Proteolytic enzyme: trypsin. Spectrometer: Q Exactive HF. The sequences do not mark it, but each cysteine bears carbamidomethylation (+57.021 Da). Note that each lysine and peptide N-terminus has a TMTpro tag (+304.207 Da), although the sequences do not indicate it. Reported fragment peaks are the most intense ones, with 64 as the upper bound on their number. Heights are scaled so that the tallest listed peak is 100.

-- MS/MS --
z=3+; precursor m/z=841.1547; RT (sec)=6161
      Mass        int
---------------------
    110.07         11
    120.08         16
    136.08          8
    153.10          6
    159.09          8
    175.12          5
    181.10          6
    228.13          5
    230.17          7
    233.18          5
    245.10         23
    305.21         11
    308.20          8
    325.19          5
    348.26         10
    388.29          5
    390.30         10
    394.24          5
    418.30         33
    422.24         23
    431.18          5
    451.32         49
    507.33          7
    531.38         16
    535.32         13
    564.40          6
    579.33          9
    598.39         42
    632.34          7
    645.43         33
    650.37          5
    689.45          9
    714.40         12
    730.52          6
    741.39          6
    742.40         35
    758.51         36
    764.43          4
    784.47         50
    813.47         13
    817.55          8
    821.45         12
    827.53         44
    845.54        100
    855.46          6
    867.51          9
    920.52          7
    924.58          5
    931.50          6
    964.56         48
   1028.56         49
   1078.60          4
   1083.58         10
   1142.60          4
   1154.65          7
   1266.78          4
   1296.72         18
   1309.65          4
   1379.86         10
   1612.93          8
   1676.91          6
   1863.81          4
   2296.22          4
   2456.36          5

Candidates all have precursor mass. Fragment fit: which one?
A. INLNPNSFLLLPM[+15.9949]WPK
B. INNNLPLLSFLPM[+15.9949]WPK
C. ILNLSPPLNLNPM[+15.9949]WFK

Answer: C

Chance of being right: 98%
Peak labels:
845.54 b5
784.47 y3
1028.56 y5
451.32 y1
964.56 y5-CH4SO
827.53 b5-H2O
598.39 y2
758.51 b4
418.30 b1
645.43 b3
422.24 int(PPLN)
245.10 int(PM[+15.9949])
531.38 b2
120.08 imm. F
535.32 int(PPLNL)
305.21 intact tag
390.30 a1
1379.86 b10
867.51 y4-CH4SO
817.55 a5
308.20 int(PPL)
159.09 imm. W
1612.93 y11-CH4SO
730.52 a4
1676.91 y11
931.50 y4
325.19 int(PLN)
924.58 b6-H2O
228.13 int(LN)
431.18 int(PM[+15.9949]W)
1142.60 y6
1078.60 y6-CH4SO
1266.78 b9